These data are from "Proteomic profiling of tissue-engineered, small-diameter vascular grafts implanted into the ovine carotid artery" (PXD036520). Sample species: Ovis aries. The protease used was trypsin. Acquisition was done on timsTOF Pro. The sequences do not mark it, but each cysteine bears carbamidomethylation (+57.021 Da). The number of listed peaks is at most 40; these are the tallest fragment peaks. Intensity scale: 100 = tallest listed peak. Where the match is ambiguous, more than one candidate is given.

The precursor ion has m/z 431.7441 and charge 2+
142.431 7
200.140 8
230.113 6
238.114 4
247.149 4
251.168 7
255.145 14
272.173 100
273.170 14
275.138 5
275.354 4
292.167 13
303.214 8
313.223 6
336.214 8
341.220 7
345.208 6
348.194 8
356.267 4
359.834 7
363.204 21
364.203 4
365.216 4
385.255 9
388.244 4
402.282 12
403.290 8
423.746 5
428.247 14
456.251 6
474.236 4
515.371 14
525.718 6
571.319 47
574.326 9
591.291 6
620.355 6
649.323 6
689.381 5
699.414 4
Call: YKALDPR 95%
PTMs: none
Formula: C39H63N11O11
Calculated mass: 861.4709 Da
Error: +3.2 ppm
Matched intensity: 50%
Measured neutral mass: 861.474 Da
Residues the ladder does not order: L4-D5, P6-R7
Annotated peaks: y2 (272.17), y5 (571.32), y6 (699.41), b2 (292.17), b3 (363.20), y2-NH3 (255.15), b2-NH3 (275.14), int(KA) (200.14), int(KAL) (313.22)